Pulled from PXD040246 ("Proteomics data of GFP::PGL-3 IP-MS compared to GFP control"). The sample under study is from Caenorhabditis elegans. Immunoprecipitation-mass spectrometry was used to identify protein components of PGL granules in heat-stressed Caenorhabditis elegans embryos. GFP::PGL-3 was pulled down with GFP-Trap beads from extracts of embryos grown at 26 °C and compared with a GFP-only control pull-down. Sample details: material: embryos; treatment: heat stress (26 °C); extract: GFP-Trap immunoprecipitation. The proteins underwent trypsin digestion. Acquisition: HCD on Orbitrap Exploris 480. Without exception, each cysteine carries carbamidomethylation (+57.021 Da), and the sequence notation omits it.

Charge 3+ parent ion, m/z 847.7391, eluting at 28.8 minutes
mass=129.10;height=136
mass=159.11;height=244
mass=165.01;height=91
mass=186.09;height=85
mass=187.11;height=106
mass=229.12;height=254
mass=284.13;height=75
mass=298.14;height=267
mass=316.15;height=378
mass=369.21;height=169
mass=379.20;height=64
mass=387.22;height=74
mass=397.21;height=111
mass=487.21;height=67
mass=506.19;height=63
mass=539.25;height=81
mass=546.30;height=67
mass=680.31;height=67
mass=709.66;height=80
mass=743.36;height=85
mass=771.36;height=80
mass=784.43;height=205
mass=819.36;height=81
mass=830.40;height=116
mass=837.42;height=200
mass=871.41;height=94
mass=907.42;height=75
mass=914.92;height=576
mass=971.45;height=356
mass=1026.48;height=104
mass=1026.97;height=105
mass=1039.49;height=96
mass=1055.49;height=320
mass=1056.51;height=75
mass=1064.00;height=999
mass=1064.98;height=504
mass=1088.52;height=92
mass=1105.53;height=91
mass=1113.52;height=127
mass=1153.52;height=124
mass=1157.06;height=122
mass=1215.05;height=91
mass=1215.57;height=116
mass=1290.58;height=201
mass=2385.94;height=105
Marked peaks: {"y5+": 546.30, "y7+": 837.42, "y9+": 1039.49, "y10+": 1153.52, "y11+": 1290.58, "y15++": 871.41, "y16++": 914.92, "y17++": 971.45, "y19++": 1064.00, "y20++": 1113.52, "y21++": 1157.06, "b2+": 229.12, "b3+": 316.15, "b19++": 1026.97, "y18-H2O++": 1026.48, "y19-NH3++": 1055.49, "b3-H2O+": 298.14, "b4-H2O+": 397.21, "b14-NH3++": 743.36, "internal SV-CO": 159.11, "internal GQ": 186.09, "internal SV": 187.11}
Ranking:
1. LDSVGQISNSHLHNSDQYGLNSR	0.99
Calculated mass: 2540.2004 Da
Precursor mass error: -1.9 ppm
Explained intensity: 66%
Species: Caenorhabditis elegans
Neutral mass: 2540.195 Da